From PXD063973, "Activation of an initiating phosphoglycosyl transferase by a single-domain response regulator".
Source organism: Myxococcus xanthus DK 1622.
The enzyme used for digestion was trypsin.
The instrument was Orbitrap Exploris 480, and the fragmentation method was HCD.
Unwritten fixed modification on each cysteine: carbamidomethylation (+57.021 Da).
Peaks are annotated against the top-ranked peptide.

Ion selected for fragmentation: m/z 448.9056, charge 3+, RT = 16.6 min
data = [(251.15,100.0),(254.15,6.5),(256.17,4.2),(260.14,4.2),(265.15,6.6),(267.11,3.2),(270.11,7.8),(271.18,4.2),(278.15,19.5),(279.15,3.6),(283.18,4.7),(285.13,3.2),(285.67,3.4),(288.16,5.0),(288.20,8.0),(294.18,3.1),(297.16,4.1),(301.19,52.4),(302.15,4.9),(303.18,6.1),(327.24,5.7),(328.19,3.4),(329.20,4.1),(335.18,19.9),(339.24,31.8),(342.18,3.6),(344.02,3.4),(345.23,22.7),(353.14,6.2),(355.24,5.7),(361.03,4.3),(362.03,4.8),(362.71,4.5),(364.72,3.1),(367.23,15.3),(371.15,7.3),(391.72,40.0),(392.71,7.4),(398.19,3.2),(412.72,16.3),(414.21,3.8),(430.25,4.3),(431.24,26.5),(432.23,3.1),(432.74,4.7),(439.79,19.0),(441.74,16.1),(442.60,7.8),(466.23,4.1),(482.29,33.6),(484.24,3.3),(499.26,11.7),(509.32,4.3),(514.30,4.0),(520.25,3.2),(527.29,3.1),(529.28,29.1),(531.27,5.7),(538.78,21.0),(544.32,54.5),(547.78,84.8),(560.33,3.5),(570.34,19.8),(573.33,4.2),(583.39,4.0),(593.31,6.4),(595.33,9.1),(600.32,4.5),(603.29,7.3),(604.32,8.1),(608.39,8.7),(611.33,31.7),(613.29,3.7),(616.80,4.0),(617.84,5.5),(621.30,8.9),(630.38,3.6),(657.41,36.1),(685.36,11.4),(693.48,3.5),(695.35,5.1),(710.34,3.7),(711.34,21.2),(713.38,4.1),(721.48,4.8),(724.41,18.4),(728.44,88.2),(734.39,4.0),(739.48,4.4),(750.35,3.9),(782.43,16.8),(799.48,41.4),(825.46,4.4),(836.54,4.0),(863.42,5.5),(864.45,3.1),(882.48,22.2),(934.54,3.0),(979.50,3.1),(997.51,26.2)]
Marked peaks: 345.23 y(3), 482.29 y(4), 611.33 y(5), 724.41 y(6), 362.71 y(6) 2+, 825.46 y(7), 882.48 y(8), 441.74 y(8) 2+, 997.51 y(9), 499.26 y(9) 2+, 547.78 y(10) 2+, 604.32 y(11) 2+, 251.15 b(2), 520.25 b(5), 621.30 b(6), 734.39 b(7), 863.42 b(8), 593.31 y(5)-H2O, 297.16 y(5)-H2O 2+, 432.74 y(8)-H2O 2+, 979.50 y(9)-H2O, 538.78 y(10)-H2O 2+, 603.29 b(6)-H2O, 302.15 b(6)-H2O 2+, 270.11 internal PDG, 371.15 internal PDGT, 484.24 internal PDGTL, 613.29 internal PDGTLE
ID: HLPDGTLEHLGR 99%
Chemical formula: C58H93N19O18 | Theoretical neutral mass: 1343.6946 Da | Intensity explained: 37% | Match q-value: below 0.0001 | From protein: Non-ribosomal peptide synthase (MXAN_4598, Q1D3K7) | Protein positions: 847-858 | Taxon: Myxococcus xanthus | Neutral mass: 1343.695 Da
Another precursor seems to contribute: VAALLQQR (2+, m/z 449.78): 303.18 y(2), 431.24 y(3), 544.32 y(4), 657.41 y(5), 728.44 y(6), 799.48 y(7)